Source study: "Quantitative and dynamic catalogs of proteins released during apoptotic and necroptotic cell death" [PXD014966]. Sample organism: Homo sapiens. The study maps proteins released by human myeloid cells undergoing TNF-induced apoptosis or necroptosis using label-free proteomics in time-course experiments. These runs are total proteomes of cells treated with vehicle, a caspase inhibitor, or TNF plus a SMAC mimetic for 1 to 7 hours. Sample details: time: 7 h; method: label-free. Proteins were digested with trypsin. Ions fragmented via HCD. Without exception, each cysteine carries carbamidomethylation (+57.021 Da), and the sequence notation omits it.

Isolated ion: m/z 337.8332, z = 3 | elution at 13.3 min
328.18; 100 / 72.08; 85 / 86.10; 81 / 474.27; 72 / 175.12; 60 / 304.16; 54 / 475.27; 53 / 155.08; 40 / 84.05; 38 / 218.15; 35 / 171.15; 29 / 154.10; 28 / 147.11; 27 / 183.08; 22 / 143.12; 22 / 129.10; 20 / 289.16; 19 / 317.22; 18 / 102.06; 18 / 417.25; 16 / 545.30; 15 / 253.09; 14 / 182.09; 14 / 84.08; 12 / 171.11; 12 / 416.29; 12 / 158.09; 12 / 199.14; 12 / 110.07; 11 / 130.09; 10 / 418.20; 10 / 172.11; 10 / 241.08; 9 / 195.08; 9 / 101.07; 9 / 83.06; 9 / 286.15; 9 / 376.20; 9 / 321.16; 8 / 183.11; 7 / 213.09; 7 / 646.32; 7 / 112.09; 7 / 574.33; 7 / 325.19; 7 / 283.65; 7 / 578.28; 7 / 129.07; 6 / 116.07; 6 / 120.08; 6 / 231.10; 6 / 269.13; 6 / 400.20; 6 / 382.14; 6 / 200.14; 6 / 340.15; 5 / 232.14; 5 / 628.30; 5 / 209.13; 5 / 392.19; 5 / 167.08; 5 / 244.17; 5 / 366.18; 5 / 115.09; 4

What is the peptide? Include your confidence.
LDHEVEGGR
Est. probability: 99%
Not ruled out: none

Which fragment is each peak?
imm. V (72.08), imm. E-H2O (84.05), imm. L/I (86.10), imm. E (102.06), imm. H (110.07), imm. R-NH3 (112.09), y_1-NH3 (158.09), y_1 (175.12), y_2 (232.14), y_3 (289.16), b_3 (366.18), internal-DHE (382.14), y_7^2 (392.19), y_4-H2O (400.20), y_4 (418.20), y_6-H2O (628.30), y_6 (646.32)

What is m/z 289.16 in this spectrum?
m/z 289.16 corresponds to y_3, i.e. the last 3 residues (GGR), charge 1+.

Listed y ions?
y1, y2, y3, y4, y6 and y7.